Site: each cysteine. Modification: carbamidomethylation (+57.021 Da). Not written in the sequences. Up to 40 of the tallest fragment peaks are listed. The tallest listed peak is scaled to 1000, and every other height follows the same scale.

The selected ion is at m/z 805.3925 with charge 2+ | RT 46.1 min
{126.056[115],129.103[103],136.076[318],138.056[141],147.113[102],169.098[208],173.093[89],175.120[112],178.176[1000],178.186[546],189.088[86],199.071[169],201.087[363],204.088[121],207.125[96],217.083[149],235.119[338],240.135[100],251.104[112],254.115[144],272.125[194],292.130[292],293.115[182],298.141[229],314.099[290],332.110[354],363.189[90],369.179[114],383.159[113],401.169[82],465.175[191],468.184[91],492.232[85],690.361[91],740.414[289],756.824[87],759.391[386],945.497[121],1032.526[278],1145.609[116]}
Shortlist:
* DDPHLSSVPAVESEK - 0.99
Formula: C68H108N18O27 | Calculated mass: 1608.7631 Da | Explained intensity: 19% | Backbone bonds with an ion: 8 of 14 | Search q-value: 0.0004 | From protein: Spliceosome-associated protein CWC27 homolog (Cwc27, Q3TKY6) | Position in protein: 238-252 | Stretches of unproven order: P3-H4, S7-V8, P9-V11, S13-E14
Ion assignments: {"129.103": "y1-H2O", "147.113": "y1", "363.189": "y3", "465.175": "b4", "492.232": "y4", "690.361": "y13 2+", "759.391": "y7", "945.497": "y9", "1032.526": "y10", "1145.609": "y11"}

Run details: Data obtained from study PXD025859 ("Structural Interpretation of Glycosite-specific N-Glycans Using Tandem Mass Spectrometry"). Proteins reduced (DTT), alkylated (iodoacetamide), trypsin digested twice, desalted on C18/HLB; intact glycopeptides enriched by Oasis MAX and/or ZIC-HILIC in different orders; some treated with exoglycosidases; LC-MS/MS on Orbitrap Fusion Lumos with stepped collision energy. Cleavage enzyme: trypsin. Which instrument and fragmentation? Orbitrap Fusion Lumos and HCD.